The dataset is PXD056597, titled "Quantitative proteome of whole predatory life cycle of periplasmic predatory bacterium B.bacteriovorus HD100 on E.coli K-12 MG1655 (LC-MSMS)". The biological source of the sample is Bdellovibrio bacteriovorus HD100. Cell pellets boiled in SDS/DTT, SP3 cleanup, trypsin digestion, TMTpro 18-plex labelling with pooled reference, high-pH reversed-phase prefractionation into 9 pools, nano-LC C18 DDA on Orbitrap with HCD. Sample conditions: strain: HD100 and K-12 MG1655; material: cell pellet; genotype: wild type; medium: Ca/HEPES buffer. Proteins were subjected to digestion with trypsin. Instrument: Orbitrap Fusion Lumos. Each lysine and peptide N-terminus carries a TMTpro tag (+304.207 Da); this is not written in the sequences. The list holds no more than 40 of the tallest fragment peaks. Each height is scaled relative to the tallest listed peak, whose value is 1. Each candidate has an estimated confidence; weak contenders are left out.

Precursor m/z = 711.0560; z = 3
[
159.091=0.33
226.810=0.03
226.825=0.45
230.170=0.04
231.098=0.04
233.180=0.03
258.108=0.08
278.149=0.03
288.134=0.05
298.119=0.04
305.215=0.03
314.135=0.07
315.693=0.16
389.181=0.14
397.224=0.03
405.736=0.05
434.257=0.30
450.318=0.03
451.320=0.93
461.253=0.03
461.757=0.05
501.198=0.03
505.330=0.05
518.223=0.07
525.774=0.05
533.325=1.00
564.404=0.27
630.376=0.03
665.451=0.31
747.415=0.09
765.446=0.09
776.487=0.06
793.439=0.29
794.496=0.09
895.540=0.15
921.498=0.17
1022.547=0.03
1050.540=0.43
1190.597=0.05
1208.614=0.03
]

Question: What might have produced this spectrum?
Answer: {"EVPYQEWTETIK": 0.99}

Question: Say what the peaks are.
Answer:
451.320	y1
564.404	y2
665.451	y3
794.496	y4
895.540	y5
434.257	b1
533.325	b2
630.376	b3
793.439	b4
921.498	b5
1050.540	b6
776.487	y4-H2O
505.330	a2
765.446	a4
1022.547	a6
231.098	internal-TE
258.108	internal-QE
288.134	internal-WT
389.181	internal-PYQ
518.223	internal-PYQE
159.091	immonium W
305.215	intact tag

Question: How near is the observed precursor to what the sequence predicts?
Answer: A theoretical m/z of 711.0571 puts the error at -1.5 ppm.

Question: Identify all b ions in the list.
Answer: b1, b2, b3, b4, b5 and b6.